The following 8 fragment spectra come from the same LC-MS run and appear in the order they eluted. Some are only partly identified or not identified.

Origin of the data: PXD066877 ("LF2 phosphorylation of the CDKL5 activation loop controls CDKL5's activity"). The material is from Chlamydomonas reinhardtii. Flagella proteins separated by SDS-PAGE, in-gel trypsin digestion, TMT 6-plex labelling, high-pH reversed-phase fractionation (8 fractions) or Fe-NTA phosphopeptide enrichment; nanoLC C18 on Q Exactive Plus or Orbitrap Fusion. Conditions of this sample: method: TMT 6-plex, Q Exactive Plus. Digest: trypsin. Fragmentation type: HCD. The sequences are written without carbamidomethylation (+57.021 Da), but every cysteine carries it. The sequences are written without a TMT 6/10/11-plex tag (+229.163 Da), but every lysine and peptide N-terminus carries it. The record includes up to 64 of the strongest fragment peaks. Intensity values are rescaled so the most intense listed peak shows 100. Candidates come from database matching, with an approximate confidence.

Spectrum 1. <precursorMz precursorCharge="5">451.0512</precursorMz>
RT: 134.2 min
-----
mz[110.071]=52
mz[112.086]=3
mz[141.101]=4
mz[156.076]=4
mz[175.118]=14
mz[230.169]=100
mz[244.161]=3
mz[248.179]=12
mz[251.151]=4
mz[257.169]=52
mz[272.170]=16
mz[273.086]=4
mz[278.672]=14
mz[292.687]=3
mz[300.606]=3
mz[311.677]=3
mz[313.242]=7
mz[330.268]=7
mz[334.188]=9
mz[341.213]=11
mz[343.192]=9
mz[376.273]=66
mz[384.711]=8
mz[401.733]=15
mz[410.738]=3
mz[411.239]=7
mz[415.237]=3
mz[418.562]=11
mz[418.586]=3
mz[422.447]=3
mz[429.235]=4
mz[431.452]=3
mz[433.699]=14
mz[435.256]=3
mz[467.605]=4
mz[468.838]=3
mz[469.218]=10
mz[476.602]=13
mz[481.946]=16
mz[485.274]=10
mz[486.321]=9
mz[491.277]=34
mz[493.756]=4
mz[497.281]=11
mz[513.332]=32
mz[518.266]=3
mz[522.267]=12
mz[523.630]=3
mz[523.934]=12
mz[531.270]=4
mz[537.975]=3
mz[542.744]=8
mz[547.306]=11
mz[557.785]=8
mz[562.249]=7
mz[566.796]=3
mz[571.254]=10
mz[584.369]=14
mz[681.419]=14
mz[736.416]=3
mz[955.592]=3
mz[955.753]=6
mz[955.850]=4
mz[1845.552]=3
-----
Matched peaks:
376.273	y1 +K
513.332	y2 +H
257.169	y2^2
584.369	y3 +A
292.687	y3^2
681.419	y4 +P
341.213	y4^2
244.161	b2^2 +RT
542.744	b7^2
571.254	b8^2 +G
523.934	b10^3 +AK
278.672	b3-H3PO4^2
343.192	b4-H3PO4^2
433.699	b5-H2O^2
429.235	b6-H3PO4^2
469.218	b6-H2O^2
493.756	b7-H3PO4^2
522.267	b8-H3PO4^2
562.249	b8-H2O^2
557.785	b9-H3PO4^2
736.416	b10-H3PO4^2
486.321	int. GAK
110.071	imm H
112.086	imm R-NH3
230.169	intact tag
Peptide: RTS[Phospho]ETAEGAKPAHK isolated at M+1
Est. probability: 0.90
Other contenders: RT[Phospho]SETAEGAKPAHK isolated at M+1 (confidence 0.05)
These differ only in where the modification sits.
Modifications: phosphorylation on S3
Monoisotopic mass: 2249.2138 Da

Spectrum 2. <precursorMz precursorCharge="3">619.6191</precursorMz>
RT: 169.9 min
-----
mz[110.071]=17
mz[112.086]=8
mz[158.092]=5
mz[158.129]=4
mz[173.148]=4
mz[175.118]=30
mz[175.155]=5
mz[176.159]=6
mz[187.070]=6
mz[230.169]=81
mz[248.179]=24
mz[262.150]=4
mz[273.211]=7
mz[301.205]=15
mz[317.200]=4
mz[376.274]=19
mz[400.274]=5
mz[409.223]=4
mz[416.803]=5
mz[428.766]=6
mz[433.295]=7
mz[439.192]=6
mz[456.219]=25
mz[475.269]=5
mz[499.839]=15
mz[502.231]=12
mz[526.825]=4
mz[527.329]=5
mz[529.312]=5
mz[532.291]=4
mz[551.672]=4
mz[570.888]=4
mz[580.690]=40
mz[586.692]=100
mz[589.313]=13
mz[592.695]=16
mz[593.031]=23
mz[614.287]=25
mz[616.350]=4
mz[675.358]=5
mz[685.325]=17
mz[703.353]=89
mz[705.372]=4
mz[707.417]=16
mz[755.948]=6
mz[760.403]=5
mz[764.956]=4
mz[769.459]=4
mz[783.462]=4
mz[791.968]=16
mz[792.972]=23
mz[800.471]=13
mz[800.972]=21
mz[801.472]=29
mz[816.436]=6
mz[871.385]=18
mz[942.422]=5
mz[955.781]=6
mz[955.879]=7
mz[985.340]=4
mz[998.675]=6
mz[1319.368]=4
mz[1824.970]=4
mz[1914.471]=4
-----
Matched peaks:
175.118	y1 +R
317.200	b1 +S
475.269	b3 +AS
532.291	b4 +G
589.313	b5 +G
703.353	b6 +N
816.436	b7 +L
158.092	y1-NH3
456.219	y4-H3PO4
614.287	y6-H3PO4
685.325	y7-H3PO4
871.385	y9-H3PO4
942.422	y10-H3PO4
675.358	a6
112.086	imm R-NH3
230.169	intact tag
Peptide: SASGGNLAGEASAPDS[Phospho]R isolated at M+1
Est. probability: 0.60
Other contenders: SASGGNLAGEAS[Phospho]APDSR isolated at M+1 (confidence 0.35)
These differ only in where the modification sits.

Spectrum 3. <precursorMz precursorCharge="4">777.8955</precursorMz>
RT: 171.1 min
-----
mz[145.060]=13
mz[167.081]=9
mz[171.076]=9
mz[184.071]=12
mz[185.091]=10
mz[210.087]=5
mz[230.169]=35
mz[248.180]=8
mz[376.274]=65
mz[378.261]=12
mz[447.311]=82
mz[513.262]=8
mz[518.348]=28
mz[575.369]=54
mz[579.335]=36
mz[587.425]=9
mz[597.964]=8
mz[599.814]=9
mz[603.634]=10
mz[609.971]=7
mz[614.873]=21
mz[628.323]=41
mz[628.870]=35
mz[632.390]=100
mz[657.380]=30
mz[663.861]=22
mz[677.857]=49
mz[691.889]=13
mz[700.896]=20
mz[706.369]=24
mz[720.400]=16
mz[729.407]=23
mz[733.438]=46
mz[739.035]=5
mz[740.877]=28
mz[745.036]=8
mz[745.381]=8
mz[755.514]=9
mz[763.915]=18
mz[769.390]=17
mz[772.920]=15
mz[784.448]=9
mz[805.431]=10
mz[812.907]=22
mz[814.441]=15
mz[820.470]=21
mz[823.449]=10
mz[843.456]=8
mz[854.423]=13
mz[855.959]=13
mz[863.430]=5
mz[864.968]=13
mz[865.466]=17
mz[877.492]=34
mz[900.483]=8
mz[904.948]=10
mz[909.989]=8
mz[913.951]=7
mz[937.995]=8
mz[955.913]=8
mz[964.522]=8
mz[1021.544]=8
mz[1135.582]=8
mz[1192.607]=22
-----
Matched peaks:
376.274	y1 +K
447.311	y2 +A
518.348	y3 +A
575.369	y4 +G
632.390	y5 +G
733.438	y6 +T
820.470	y7 +S
877.492	y8 +G
964.522	y9 +S
1021.544	y10 +G
1135.582	y12 +GG
1192.607	y13 +G
587.425	b1 +K
599.814	b8^2
628.323	b9^2 +G
677.857	b10^2 +V
706.369	b11^2 +G
755.514	b3-H3PO4
378.261	b3-H3PO4^2
579.335	b9-H3PO4^2
628.870	b10-H3PO4^2
657.380	b11-H3PO4^2
700.896	b12-H3PO4^2
740.877	b12-H2O^2
729.407	b13-H3PO4^2
769.390	b13-H2O^2
772.920	b14-H3PO4^2
812.907	b14-H2O^2
823.449	b15-H3PO4^2
863.430	b15-H2O^2
913.951	b16-H2O^2
937.995	b18-H3PO4^2
145.060	int. SG
230.169	intact tag
Peptide: KVS[Phospho]SSGGGGVGSGSTTAGGGGSGSTGGAAK isolated at M+1
Est. probability: 0.85
Other contenders: KVSSS[Phospho]GGGGVGSGSTTAGGGGSGSTGGAAK isolated at M+1 (confidence 0.05); KVSS[Phospho]SGGGGVGSGSTTAGGGGSGSTGGAAK isolated at M+1 (confidence 0.05)
These differ only in where the modification sits.
Modifications: phosphorylation on S3
Monoisotopic mass: 3106.5500 Da

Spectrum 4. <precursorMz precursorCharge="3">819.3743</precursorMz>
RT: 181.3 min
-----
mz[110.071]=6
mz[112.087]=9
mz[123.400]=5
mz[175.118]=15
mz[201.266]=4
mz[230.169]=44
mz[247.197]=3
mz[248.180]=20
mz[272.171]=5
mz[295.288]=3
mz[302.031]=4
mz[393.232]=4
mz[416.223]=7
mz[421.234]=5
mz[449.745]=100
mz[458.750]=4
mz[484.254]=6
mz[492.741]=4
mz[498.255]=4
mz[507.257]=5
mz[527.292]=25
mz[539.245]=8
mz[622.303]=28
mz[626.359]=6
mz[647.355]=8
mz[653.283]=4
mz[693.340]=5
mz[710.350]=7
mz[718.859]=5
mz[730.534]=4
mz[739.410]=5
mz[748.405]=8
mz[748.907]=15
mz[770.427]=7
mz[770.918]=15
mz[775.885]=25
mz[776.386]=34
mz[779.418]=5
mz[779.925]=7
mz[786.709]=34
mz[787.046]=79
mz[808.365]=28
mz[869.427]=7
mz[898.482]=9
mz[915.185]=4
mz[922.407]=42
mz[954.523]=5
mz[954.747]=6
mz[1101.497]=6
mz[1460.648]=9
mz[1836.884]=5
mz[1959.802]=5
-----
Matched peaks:
175.118	y1 +R
458.750	y9^2
393.232	b1 +Y
622.303	b3 +ND
693.340	b4 +A
808.365	b5 +D
922.407	b7 +GG
527.292	y5-H2O
421.234	y8-H2O^2
898.482	y9-H2O
449.745	y9-H2O^2
507.257	y10-H2O^2
718.859	y15-H3PO4^2
775.885	y17-H3PO4^2
786.709	prec-H3PO4^3
112.087	imm R-NH3
230.169	intact tag
776.386	y17-H3PO4^2+i
787.046	prec-H3PO4^3+i
Peptide: YNDADGGPPGT[Phospho]AN[Deamidated]GGTRPSVSR
Est. probability: 0.80

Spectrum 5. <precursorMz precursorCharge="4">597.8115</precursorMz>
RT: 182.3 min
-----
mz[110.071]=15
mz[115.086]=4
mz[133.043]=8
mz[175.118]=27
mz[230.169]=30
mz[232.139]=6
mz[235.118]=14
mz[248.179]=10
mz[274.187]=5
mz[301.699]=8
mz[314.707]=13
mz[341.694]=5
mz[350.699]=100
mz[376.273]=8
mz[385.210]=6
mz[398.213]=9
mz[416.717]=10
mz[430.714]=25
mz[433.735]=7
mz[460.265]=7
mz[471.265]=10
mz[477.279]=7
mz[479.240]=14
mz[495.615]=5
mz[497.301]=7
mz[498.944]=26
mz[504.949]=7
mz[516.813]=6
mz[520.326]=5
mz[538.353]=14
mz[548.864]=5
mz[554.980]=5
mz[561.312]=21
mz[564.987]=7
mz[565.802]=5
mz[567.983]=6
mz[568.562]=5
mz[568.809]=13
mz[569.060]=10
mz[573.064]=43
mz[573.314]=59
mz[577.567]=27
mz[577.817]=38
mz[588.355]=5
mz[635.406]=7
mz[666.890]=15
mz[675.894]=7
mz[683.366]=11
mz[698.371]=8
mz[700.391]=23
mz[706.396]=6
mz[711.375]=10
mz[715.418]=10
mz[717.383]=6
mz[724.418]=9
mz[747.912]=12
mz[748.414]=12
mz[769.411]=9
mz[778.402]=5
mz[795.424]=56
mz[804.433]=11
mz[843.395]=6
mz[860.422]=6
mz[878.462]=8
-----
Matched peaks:
175.118	y1 +R
274.187	y2 +V
460.265	y3 +W
561.312	y4 +T
698.371	y5 +H
795.424	y6 +P
398.213	y6^2
700.391	b5
350.699	b5^2
860.422	b6 +C
430.714	b6^2
479.240	b7^2 +P
706.396	b9^2 +PK
471.265	b9^3
778.402	y6-NH3
878.462	y7-H3PO4
666.890	y9-H3PO4^2
715.418	y10-H3PO4^2
497.301	b3-NH3
683.366	b5-NH3
341.694	b5-H2O^2
843.395	b6-NH3
747.912	b10-H3PO4^2
573.064	prec-H3PO4^4
235.118	int. PH
110.071	imm H
133.043	imm C(cam)
230.169	intact tag
573.314	prec-H3PO4^4+i
748.414	b10-H3PO4^2+i
Peptide: RGAADCPPKT[Phospho]PHTWVR isolated at M+1
Est. probability: 0.99
Modifications: phosphorylation on T10
Monoisotopic mass: 2386.2135 Da

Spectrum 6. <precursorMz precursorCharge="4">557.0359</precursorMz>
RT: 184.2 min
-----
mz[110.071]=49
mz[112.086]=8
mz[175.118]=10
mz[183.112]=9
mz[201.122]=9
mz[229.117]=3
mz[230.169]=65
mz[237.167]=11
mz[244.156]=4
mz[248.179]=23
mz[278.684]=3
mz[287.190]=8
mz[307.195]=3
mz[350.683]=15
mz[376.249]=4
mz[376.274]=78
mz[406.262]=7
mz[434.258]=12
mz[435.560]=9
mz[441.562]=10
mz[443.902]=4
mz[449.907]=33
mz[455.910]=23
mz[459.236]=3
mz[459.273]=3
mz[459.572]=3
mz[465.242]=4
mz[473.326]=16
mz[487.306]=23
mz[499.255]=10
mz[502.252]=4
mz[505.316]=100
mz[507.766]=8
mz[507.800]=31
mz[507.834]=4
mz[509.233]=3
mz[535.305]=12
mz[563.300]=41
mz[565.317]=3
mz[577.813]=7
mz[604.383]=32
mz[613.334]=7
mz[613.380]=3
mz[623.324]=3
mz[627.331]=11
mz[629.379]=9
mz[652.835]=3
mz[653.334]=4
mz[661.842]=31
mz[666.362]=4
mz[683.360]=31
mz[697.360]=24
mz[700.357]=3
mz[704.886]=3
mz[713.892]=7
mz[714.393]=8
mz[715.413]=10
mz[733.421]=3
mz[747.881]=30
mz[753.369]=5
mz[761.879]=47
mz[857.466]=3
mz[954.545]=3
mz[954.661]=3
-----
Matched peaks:
376.274	y1 +K
505.316	y2 +E
604.383	y3 +V
733.421	y4 +E
287.190	b1 +G
434.258	b2 +F
563.300	b3 +E
700.357	b4 +H
350.683	b4^2
507.766	b7^2 +TGR
627.331	b10^2 +PAA
487.306	y2-H2O
244.156	y2-H2O^2
715.413	y4-H2O
713.892	y12-H3PO4^2
499.255	b7-NH3^2
661.842	b11-H3PO4^2
697.360	b12-H3PO4^2
761.879	b13-H3PO4^2
406.262	a2
535.305	a3
201.122	int. EV-CO
229.117	int. EV
110.071	imm H
112.086	imm R-NH3
230.169	intact tag
714.393	y12-H3PO4^2+i
Peptide: GFEHTGRPAAS[Phospho]AEVEK isolated at M+1
Est. probability: 0.98
Modifications: phosphorylation on S11
Monoisotopic mass: 2223.1091 Da

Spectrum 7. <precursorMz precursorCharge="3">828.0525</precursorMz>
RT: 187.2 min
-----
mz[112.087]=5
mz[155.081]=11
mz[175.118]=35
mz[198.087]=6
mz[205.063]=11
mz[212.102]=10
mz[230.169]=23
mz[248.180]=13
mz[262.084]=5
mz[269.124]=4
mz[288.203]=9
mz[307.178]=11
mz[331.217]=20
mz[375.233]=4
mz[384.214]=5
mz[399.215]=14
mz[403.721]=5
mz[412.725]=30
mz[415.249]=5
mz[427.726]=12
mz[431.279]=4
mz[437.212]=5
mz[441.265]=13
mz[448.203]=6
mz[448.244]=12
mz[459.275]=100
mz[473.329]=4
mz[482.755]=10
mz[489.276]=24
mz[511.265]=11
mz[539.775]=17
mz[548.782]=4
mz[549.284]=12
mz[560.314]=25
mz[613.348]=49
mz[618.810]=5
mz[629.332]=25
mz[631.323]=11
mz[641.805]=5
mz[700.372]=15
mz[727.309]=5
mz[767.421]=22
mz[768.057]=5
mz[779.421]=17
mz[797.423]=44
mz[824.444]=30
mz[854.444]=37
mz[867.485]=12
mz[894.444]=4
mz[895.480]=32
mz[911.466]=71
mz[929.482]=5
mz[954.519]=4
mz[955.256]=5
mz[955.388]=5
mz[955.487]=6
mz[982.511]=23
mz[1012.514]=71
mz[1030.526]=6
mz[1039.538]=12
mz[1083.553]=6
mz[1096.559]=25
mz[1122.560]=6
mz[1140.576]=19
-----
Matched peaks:
175.118	y1 +R
288.203	y2 +L
375.233	y3 +S
489.276	y5 +GG
560.314	y6 +A
727.309	y7 +S[Phospho]
448.203	y9^2 +PA
331.217	b1 +T
459.275	b2 +Q
613.348	b4 +PG
767.421	b6 +PG
824.444	b7 +G
895.480	b8 +A
982.511	b9 +S
1039.538	b10 +G
1096.559	b11 +G
629.332	y7-H3PO4
700.372	y8-H3PO4
797.423	y9-H3PO4
399.215	y9-H3PO4^2
854.444	y10-H3PO4
427.726	y10-H3PO4^2
911.466	y11-H3PO4
1012.514	y12-H3PO4
1083.553	y13-H3PO4
1140.576	y14-H3PO4
441.265	b2-H2O
431.279	a2
867.485	a8
954.519	a9
155.081	int. PG
205.063	int. GM[Oxidation]
212.102	int. GPG
262.084	int. GGM[Oxidation]
269.124	int. GPGG
437.212	int. PGPGGA
112.087	imm R-NH3
230.169	intact tag
Peptide: TQPGPGGASGGM[Oxidation]GATGGPAS[Phospho]AGGSLR isolated at M+1
Est. probability: 0.99
Modifications: oxidation on M12 and phosphorylation on S20
Monoisotopic mass: 2480.1318 Da

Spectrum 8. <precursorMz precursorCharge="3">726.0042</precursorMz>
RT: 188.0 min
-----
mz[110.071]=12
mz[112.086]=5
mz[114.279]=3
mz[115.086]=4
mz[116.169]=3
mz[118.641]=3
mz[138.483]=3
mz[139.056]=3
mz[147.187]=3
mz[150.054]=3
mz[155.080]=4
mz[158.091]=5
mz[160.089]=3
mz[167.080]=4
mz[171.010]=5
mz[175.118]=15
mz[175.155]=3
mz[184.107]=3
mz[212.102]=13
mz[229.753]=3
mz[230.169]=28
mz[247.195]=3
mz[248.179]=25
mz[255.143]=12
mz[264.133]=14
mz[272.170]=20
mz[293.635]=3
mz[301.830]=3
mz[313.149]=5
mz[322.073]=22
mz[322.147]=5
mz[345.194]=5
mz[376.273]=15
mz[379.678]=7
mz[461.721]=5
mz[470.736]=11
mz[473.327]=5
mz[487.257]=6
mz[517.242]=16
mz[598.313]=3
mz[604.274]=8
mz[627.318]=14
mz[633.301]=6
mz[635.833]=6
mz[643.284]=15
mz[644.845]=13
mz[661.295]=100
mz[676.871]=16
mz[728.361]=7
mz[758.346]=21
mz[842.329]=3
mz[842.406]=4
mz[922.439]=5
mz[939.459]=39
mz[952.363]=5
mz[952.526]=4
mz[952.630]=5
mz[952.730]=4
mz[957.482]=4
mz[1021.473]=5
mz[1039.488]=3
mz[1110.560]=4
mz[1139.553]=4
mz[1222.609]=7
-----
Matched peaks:
175.118	y1 +R
272.170	y2 +P
487.257	y5 +GGT
345.194	b1 +D
517.242	b3 +GD
604.274	b4 +S
661.295	b5 +G
758.346	b6 +P
1039.488	b9 +PPS
158.091	y1-NH3
255.143	y2-NH3
627.318	y7-H3PO4
728.361	y8-H3PO4
842.406	y9-H3PO4
939.459	y10-H3PO4
1222.609	y13-H3PO4
643.284	b5-H2O
1021.473	b9-H2O
633.301	a5
155.080	int. GP
184.107	int. PN-CO
212.102	int. PN
313.149	int. PNT
112.086	imm R-NH3
230.169	intact tag
Peptide: DGDSGPPPSVPNTAS[Phospho]GGTPR isolated at M+1
Est. probability: 0.90
Other contenders: DGDSGPPPSVPNTASGGT[Phospho]PR isolated at M+1 (confidence 0.05)
These differ only in where the modification sits.
Modifications: phosphorylation on S15
Monoisotopic mass: 2173.9844 Da